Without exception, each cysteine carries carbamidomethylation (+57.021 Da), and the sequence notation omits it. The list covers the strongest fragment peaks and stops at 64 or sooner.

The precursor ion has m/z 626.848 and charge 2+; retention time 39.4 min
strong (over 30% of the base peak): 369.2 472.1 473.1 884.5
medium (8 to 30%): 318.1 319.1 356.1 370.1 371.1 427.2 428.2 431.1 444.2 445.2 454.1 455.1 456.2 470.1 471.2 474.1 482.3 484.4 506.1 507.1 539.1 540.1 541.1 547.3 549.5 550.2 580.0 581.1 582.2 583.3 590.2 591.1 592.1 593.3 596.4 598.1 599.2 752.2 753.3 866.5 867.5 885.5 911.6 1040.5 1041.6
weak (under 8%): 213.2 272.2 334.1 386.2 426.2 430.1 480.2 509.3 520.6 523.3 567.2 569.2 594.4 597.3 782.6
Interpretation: IVEESVNLPPR [99%]
Molecular formula: C55H93N15O18 | Bond coverage: 7 of 10 | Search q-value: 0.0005 | From protein: Uncharacterized protein (TCDM_00495, V5BBT3) | Residues: 180-190
Identified fragments: 213.2 is b2 | 272.2 is y2 | 369.2 is y3 | 370.1 is y3 isotope | 471.2 is b4 | 482.3 is y4 | 520.6 is y9(2+) | 596.4 is y5 | 597.3 is y5 isotope | 782.6 is y7 | 866.5 is b8-H2O | 884.5 is b8 | 885.5 is b8 isotope | 911.6 is y8 | 1040.5 is y9 | 1041.6 is y9 isotope

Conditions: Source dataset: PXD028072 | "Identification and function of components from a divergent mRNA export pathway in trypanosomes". This sample is of Trypanosoma cruzi Dm28c origin. Digestion was done with trypsin. Acquisition instrument: LTQ Orbitrap XL ETD. MS2 resolution: low (0.5 m/z tolerance).